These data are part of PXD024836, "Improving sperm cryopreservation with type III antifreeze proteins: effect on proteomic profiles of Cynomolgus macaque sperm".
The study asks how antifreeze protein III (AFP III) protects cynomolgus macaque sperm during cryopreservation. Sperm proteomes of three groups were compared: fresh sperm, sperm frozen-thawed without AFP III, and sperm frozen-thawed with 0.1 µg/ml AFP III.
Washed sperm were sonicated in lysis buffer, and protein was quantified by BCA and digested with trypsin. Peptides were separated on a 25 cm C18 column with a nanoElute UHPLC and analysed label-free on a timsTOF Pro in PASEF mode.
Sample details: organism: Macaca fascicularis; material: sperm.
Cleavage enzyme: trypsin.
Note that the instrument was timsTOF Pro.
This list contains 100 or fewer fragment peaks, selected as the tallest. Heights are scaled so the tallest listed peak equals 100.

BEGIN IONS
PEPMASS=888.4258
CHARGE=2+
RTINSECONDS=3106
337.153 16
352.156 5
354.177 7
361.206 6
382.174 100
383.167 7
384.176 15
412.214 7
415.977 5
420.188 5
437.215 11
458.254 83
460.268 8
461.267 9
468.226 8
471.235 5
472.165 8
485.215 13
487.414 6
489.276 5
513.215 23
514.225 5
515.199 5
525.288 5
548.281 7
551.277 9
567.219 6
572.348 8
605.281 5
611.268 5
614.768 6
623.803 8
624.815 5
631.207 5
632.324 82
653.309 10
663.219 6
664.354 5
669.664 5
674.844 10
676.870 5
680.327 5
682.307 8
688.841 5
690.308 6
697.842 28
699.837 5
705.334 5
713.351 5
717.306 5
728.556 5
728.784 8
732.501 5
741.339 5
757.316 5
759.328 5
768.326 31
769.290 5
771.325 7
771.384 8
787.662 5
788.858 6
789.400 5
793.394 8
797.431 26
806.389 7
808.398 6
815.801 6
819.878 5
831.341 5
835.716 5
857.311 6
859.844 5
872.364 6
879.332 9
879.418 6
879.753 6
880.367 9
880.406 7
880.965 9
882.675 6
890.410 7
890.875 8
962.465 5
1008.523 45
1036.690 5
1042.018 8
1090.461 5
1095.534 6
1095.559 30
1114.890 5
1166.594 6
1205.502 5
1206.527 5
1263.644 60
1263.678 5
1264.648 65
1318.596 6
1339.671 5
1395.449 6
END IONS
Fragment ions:
* 354.177 = a3
* 361.206 = y3
* 382.174 = b3
* 458.254 = y4
* 485.215 = a4
* 513.215 = b4
* 548.281 = y10²⁺
* 551.277 = internal-PNPEL
* 623.803 = y12-NH3²⁺
* 632.324 = y12²⁺
* 688.841 = y13-H2O²⁺
* 697.842 = y13²⁺
* 768.326 = b7
* 771.384 = y14²⁺
* 797.431 = y7
* 879.418 = prec-H2O²⁺
* 1008.523 = y9
* 1095.559 = y10
* 1166.594 = y11
* 1205.502 = b11
* 1263.644 = y12
* 1264.648 = y12+i
* 1318.596 = b12
Leading candidate: AYFMPASPNPELPDVK, probability 99%
Mods: none | Elemental formula: C82H122N18O24S | Calculated monoisotopic mass: 1774.8600 Da | Share of listed intensity explained: 57% | Cleavages seen: 10 of 15 | Observed mass: 1774.837 Da | Order not fixed by the main ion series: A1-Y2, P8-N9, P10-E11, D14-K16